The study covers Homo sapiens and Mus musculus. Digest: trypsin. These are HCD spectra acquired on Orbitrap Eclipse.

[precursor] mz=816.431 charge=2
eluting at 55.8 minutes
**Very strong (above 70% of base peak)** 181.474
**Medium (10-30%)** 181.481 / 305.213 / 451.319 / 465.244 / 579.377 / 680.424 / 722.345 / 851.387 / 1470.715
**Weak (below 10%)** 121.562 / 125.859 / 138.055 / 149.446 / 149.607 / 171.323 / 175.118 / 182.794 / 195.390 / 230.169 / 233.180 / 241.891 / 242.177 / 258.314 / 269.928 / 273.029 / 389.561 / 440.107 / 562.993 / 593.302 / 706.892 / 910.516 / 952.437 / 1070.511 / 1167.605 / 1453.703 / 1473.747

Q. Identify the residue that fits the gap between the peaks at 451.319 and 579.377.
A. Observed 128.058, residue mass 128.059, matched to glutamine (Q).

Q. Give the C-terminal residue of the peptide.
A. K = lysine.

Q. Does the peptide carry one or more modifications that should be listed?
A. Yes. On the peptide: a TMTpro tag on the N-terminus, carbamidomethylation on C1 and a TMTpro tag on K8.

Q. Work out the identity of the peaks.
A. b4 = 851.387; b3 = 722.345; y1 = 451.319; whole tag = 305.213; y3 = 680.424; y2 = 579.377; b1 = 465.244; b2 = 593.302; b5 = 952.437; y5 = 910.516; y7 = 1167.605

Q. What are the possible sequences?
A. (tmtpro)-C(cam)QEETTQK(tmtpro)
Est. probability: 0.99